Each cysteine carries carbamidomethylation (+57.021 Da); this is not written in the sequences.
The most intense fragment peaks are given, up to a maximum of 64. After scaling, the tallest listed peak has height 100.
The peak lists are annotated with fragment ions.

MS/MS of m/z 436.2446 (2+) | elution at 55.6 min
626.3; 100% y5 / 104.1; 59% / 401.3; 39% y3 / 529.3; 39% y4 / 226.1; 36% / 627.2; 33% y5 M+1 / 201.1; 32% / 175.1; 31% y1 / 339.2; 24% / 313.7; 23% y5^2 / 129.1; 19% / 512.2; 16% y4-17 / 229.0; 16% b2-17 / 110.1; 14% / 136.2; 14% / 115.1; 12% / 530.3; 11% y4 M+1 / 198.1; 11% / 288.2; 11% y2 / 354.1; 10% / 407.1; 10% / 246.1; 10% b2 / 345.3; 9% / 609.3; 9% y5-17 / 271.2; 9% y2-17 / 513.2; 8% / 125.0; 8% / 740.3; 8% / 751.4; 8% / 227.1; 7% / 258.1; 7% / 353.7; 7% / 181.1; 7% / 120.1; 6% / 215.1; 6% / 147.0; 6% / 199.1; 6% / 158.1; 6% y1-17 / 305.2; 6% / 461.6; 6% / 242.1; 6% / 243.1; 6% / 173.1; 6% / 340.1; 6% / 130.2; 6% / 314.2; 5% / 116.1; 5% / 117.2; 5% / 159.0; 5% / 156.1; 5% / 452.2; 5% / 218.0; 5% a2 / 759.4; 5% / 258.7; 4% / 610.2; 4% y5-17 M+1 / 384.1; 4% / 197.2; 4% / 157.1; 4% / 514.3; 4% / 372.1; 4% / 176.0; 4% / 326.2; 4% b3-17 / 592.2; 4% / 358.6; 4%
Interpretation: MNPQLLR 0.99
Mods: none
Molecular formula: C37H66N12O10S
Explained intensity: 45%
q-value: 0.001
Protein match: Phosphogluconate dehydratase (edd, P0ADF7)
Position in protein: 1-7
Precursor neutral mass: 870.475 Da

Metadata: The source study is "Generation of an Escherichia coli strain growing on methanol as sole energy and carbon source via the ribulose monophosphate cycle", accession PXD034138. Sample from Escherichia coli. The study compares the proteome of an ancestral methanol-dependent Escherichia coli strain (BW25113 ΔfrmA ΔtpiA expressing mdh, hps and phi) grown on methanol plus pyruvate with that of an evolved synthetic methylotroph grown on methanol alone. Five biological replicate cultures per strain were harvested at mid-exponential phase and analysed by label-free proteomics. Experimental condition: material: cells. Digestion of the proteins employed trypsin. Which instrument? Orbitrap Fusion Lumos. The fragment scans are low resolution (about ±0.5 m/z).